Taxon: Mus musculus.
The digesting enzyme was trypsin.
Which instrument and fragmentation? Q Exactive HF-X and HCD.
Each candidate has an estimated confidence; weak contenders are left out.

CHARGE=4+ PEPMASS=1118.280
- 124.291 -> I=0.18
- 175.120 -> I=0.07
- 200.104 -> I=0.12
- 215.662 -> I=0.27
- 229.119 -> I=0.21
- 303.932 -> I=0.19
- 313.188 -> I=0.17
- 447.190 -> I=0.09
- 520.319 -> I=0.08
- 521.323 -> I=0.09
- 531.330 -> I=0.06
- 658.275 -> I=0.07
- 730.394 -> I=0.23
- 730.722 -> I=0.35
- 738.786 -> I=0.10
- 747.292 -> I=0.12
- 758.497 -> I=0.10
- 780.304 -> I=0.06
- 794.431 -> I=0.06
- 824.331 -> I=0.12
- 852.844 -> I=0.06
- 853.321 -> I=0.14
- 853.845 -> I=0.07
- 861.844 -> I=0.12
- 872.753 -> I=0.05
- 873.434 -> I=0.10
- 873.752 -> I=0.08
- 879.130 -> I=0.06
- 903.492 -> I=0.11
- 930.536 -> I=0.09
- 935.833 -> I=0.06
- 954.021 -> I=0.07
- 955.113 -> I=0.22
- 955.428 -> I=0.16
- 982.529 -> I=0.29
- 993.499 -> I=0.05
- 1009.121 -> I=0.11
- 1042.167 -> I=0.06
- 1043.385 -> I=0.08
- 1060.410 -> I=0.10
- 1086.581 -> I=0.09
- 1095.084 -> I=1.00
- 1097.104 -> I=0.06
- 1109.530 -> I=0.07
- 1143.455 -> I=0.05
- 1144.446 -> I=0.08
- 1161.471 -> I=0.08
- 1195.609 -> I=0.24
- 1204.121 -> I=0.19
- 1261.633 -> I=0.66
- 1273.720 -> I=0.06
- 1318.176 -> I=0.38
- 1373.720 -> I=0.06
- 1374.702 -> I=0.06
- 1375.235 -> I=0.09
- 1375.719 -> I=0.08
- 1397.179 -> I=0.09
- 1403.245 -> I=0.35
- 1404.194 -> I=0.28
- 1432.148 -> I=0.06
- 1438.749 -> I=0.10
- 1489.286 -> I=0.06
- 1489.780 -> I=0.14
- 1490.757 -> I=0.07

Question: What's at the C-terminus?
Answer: Arginine (R)

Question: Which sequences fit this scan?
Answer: QAIDDDC(+57.02)NQTGQM(+15.99)TAGLLDW(+31.99)PQGTFASQVTLEGDKVKVER, probable, 90%

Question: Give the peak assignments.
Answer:
175.120  y1
200.104  b2
229.119  internal-ID
313.188  b3
447.190  internal-LDW(+31.99)
531.330  y4
658.275  b6
730.394  y20^3
730.722  y20^3 isotope
758.497  y6
794.431  y14^2
879.130  y23^3
903.492  y16^2
930.536  y8
935.833  y25^3
954.021  y17^2
982.529  y18^2
1043.385  b9-17
1060.410  b9
1086.581  y20-17^2
1095.084  y20^2
1143.455  b10-18
1144.446  b10-17
1161.471  b10
1195.609  y21-17^2
1204.121  y21^2
1261.633  y22^2
1273.720  y11
1318.176  y23^2
1374.702  y24^2
1403.245  y25^2
1438.749  y26^2
1489.286  y27^2
1489.780  y27^2 isotope